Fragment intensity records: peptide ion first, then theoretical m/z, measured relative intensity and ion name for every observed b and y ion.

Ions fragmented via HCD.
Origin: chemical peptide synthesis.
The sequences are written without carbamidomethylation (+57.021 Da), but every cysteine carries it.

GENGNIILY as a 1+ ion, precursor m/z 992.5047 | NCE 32
mz 187.071 intens 111 "b2"
mz 295.165 intens 79 "y2"
mz 301.114 intens 159 "b3"
mz 358.136 intens 111 "b4"
mz 472.179 intens 285 "b5"
mz 585.263 intens 999 "b6"
mz 698.347 intens 412 "b7"
mz 811.431 intens 95 "b8"

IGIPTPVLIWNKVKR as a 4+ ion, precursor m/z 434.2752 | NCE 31
mz 171.113 intens 320 "b2"
mz 175.119 intens 330 "y1"
mz 284.197 intens 180 "b3"
mz 303.214 intens 50 "y2"
mz 315.199 intens 20 "y7(3+)"
mz 322.714 intens 30 "y5(2+)"
mz 352.894 intens 20 "y8(3+)"
mz 381.250 intens 80 "b4"
mz 402.282 intens 130 "y3"
mz 415.753 intens 599 "y6(2+)"
mz 418.268 intens 330 "y10(3+)"
mz 451.950 intens 30 "y11(3+)"
mz 472.295 intens 559 "y7(2+)"
mz 482.297 intens 170 "b5"
mz 484.301 intens 120 "y12(3+)"
mz 528.837 intens 999 "y8(2+)"
mz 530.377 intens 100 "y4"
mz 578.372 intens 300 "y9(2+)"
mz 626.898 intens 919 "y10(2+)"
mz 644.420 intens 290 "y5"
mz 677.422 intens 100 "y11(2+)"
mz 678.419 intens 70 "b7"
mz 725.948 intens 110 "y12(2+)"
mz 830.500 intens 470 "y6"
mz 943.584 intens 150 "y7"
mz 1056.668 intens 100 "y8"

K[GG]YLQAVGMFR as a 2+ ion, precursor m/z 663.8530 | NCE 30
mz 175.119 intens 60 "y1"
mz 305.163 intens 20 "y5(2+)"
mz 322.187 intens 60 "y2"
mz 406.208 intens 200 "b2"
mz 453.228 intens 30 "y3"
mz 510.249 intens 380 "y4"
mz 519.293 intens 290 "b3"
mz 609.318 intens 230 "y5"
mz 647.351 intens 60 "b4"
mz 680.355 intens 440 "y6"
mz 718.388 intens 60 "b5"
mz 808.413 intens 599 "y7"
mz 817.457 intens 70 "b6"
mz 921.497 intens 999 "y8"
mz 1005.519 intens 10 "b8"
mz 1084.561 intens 280 "y9"
mz 1152.587 intens 10 "b9"